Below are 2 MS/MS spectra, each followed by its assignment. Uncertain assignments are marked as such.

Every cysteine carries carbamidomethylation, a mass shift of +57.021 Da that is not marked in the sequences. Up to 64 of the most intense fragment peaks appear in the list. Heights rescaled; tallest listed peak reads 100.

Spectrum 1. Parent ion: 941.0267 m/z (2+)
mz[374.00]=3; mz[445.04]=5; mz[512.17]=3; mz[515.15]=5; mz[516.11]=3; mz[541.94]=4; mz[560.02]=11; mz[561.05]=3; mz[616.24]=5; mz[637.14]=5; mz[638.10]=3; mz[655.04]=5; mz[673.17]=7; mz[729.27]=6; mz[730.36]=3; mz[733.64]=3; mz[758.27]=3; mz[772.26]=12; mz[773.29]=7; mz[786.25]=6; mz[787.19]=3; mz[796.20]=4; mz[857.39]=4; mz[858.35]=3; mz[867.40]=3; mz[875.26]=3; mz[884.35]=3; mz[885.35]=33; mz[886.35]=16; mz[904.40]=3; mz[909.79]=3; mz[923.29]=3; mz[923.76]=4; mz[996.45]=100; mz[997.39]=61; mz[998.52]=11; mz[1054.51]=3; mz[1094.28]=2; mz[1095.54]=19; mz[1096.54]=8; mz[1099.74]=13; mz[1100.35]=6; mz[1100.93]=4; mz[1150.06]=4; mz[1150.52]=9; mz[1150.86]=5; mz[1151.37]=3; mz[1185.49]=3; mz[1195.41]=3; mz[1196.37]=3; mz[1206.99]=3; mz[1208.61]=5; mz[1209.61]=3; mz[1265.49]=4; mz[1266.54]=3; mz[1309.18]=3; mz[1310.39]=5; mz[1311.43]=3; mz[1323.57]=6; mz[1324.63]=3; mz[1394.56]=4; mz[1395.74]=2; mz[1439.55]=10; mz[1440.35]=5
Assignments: 515.15 = y5 | 616.24 = y6 | 673.17 = b6 | 729.27 = y7 | 730.36 = y7 iso1 | 758.27 = a7 | 786.25 = b7 | 787.19 = b7 iso1 | 857.39 = a8 | 867.40 = b8-H2O | 884.35 = y17²⁺ | 885.35 = b8 | 886.35 = b8 iso1 | 996.45 = y10 | 997.39 = y10 iso1 | 1095.54 = y11 | 1096.54 = y11 iso1 | 1208.61 = y12 | 1209.61 = y12 iso1 | 1323.57 = y13 | 1324.63 = y13 iso1
Best match: IPFEADLVPVAITPAATR
Confidence in the match: 75%
Could also be: IPFEADLVPAVITPAATR - 15%
The evidence is split between these peptides.

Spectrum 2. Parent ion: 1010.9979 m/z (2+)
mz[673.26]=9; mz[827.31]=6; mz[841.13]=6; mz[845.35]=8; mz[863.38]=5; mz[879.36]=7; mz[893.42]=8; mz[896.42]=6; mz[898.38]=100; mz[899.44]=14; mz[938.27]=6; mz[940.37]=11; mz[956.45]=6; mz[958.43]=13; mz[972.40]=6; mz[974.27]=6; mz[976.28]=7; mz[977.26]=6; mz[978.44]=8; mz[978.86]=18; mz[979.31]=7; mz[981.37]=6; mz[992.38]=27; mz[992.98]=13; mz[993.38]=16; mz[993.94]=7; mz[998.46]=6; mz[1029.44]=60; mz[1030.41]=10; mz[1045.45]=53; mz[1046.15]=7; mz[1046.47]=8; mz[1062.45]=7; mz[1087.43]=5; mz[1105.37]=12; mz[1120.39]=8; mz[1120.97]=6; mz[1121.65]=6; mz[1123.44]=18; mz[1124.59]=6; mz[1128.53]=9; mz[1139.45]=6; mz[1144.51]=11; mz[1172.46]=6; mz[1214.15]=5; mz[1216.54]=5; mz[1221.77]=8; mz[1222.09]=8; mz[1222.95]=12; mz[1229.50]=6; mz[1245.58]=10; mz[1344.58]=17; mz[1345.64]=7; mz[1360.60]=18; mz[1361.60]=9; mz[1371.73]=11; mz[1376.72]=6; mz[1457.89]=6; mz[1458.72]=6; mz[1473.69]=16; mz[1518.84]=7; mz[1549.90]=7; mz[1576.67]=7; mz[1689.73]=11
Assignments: 673.26 = y6 | 893.42 = b8 | 898.38 = y8 | 899.44 = y8 iso1 | 974.27 = b9-H2O | 992.38 = b9 | 1029.44 = y9 | 1030.41 = y9 iso1 | 1105.37 = b10-H2O | 1123.44 = b10 | 1124.59 = b10 iso1 | 1128.53 = y10 | 1229.50 = y11 | 1344.58 = y12 | 1345.64 = y12 iso1 | 1576.67 = b14 | 1689.73 = b15
Best match: M(+15.99)SSIEIDTVMPQDLINAK
Confidence in the match: 60%
Could also be: MSSIEIDTVM(+15.99)PQDLINAK - 40%
Same sequence; the site is what is uncertain.

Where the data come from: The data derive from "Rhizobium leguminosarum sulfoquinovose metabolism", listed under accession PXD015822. Organism(s): Rhizobium cf. leguminosarum. Sample details: material: whole cell lysate; treatment: sulfoquinovose. The enzyme used for digestion was trypsin. MS2 spectra: CID, acquired on LTQ Orbitrap Elite. The fragment scans are low resolution (about ±0.5 m/z).